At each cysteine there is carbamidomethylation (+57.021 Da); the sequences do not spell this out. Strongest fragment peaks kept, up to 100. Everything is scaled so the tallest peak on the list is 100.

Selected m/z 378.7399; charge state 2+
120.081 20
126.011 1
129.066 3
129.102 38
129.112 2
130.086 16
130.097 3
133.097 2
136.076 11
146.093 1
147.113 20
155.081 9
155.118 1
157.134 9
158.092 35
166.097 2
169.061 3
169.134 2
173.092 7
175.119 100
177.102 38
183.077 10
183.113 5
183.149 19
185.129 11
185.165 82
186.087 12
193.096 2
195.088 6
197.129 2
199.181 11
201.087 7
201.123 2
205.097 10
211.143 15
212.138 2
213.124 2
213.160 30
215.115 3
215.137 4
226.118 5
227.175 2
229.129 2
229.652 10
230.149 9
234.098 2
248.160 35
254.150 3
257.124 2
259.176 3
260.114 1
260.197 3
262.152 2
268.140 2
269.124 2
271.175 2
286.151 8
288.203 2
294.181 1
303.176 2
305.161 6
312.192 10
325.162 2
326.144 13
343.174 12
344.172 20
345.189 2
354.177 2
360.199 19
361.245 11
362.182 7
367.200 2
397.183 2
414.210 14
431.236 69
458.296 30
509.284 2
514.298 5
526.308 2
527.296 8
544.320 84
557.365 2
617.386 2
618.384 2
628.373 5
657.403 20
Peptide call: VLIAGQR - secure, 99%
Modifications: none; Elemental formula: C33H61N11O9; Precursor mass error: -0.2 ppm; Bonds covered: 6 of 6; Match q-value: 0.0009; Protein: ParB-like nuclease domain protein (TDE_2187, Q73KN0); Location: 44-50; Organism: Treponema denticola; Residues whose order the peaks leave open: none
Identified fragments: 129.066 = AG internal; 129.112 = immonium R; 157.134 = IA-CO internal; 158.092 = y1-NH3; 175.119 = y1; 185.129 = IA internal; 185.165 = a2; 186.087 = GQ internal; 199.181 = LI-CO internal; 213.160 = b2; 227.175 = LI internal; 257.124 = AGQ internal; 286.151 = y2-NH3; 303.176 = y2; 343.174 = y3-NH3; 360.199 = y3; 414.210 = y4-NH3; 431.236 = y4; 527.296 = y5-NH3; 544.320 = y5; 657.403 = y6

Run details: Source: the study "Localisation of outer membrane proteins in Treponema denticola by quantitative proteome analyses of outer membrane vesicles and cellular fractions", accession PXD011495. Sample source (organism): Treponema denticola ATCC 35405. SDS-PAGE for 6 min, in-gel trypsin digestion, Orbitrap (Q Exactive) LC-MS/MS, label-free quantification with MaxQuant. Sample conditions: strain: ATCC 35405. Proteolysis was carried out with trypsin. The measurements were made on Q Exactive.